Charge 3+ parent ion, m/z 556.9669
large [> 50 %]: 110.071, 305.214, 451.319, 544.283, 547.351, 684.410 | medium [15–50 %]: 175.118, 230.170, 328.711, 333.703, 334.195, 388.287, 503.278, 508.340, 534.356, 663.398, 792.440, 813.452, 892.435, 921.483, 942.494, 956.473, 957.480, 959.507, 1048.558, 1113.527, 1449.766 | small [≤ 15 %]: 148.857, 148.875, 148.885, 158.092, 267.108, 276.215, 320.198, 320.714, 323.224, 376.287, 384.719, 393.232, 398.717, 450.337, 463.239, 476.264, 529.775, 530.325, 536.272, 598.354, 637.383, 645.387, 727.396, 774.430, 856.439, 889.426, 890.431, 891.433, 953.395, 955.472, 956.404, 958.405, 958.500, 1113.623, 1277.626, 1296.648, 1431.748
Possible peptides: {"K(+304.21)NHEEEM(+15.99)K(+304.21)": 0.90}
Molecular formula: C58[13C]14H119N15[15N]4O23S; Error: -0.6 ppm; Matched intensity: 47%
Identified fragments:
547.351,b2
110.071,imm(H)
684.410,b3
451.319,y1
305.214,whole tag
333.703,b3-H2O++
792.440,y4-CH4SO
813.452,b4
942.494,b5
534.356,y2-CH4SO
663.398,y3-CH4SO
334.195,b3-NH3++
921.483,y5-CH4SO
398.717,b4-NH3++
536.272,b6++
463.239,b5-NH3++
530.325,b2-NH3
598.354,y2
856.439,y4
727.396,y3

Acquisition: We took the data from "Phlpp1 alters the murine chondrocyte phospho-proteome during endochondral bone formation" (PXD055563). Organism: Mus musculus. Experimental condition: material: chondrocytes; extract: total protein (unenriched); fraction: 03. Protein cleavage by trypsin. Measured on Orbitrap Fusion Lumos.